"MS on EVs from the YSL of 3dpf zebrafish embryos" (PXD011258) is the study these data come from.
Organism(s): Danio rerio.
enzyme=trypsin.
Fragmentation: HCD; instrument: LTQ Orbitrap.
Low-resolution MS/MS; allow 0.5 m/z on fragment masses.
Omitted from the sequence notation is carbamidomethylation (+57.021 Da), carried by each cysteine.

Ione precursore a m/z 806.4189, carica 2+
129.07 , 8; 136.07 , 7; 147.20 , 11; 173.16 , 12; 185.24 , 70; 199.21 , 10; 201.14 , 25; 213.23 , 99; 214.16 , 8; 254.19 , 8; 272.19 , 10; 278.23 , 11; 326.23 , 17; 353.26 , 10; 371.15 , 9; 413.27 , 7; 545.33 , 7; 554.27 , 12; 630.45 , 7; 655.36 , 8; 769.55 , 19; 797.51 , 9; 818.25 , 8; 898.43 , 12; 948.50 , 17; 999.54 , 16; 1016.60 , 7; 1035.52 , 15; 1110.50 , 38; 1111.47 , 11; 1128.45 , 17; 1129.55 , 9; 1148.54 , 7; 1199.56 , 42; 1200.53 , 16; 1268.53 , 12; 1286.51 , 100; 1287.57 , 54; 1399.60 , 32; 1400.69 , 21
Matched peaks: [(129.07, "y1-H2O"), (136.07, "immonium Y"), (147.20, "y1"), (185.24, "a2"), (213.23, "b2"), (278.23, "y2"), (326.23, "b3"), (413.27, "b4"), (554.27, "y4"), (655.36, "y5"), (769.55, "y6"), (797.51, "precursor-H2O^2+"), (898.43, "y7"), (999.54, "y8"), (1128.45, "y9"), (1129.55, "y9 isotope"), (1199.56, "y10"), (1200.53, "y10 isotope"), (1268.53, "y11-H2O"), (1286.51, "y11"), (1287.57, "y11 isotope"), (1399.60, "y12"), (1400.69, "y12 isotope")]
Sequences that fit:
- VLISAT[Formyl]TENTYLMK (0.85)
Molecular formula: C71H118N16O24S
Theoretical neutral mass: 1610.8226 Da
Error: +0.4 ppm
Share of listed intensity explained: 75%
Bond coverage: 11 of 13
Order not fixed by the main ion series: V1-L2, Y11-L12